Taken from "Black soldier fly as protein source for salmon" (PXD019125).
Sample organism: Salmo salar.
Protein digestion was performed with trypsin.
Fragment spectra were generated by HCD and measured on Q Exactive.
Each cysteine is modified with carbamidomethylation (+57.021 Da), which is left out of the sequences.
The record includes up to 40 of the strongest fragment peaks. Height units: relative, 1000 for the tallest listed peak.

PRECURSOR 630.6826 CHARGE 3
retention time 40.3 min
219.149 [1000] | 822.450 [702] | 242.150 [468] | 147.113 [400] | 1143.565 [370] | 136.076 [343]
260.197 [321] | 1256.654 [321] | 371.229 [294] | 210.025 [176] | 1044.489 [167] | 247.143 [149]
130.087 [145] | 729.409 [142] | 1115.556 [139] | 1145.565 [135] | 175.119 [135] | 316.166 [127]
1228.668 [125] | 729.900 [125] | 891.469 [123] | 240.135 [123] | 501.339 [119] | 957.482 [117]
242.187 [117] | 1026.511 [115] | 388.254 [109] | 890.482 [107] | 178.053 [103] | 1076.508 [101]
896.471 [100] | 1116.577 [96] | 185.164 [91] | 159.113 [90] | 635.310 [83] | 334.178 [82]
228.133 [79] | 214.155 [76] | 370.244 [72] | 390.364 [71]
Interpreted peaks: 147.113 [y1] | 260.197 [y2] | 388.254 [y3] | 501.339 [y4] | 822.450 [y14^2] | 247.143 [b2] | 334.178 [b3] | 130.087 [y1-17] | 242.187 [y2-18] | 370.244 [y3-18] | 371.229 [y3-17] | 316.166 [b3-18] | 219.149 [a2] | 214.155 [LQ-28 internal] | 242.150 [LQ internal]
Peptide matches:
1. VFSVLREENESVLQLK [probable]
PTMs: none | Chemical formula: C84H140N22O27 | Precursor mass error: +0.1 ppm | Share of listed intensity explained: 54% | Cleavages seen: 6 of 15 | Measured neutral mass: 1889.026 Da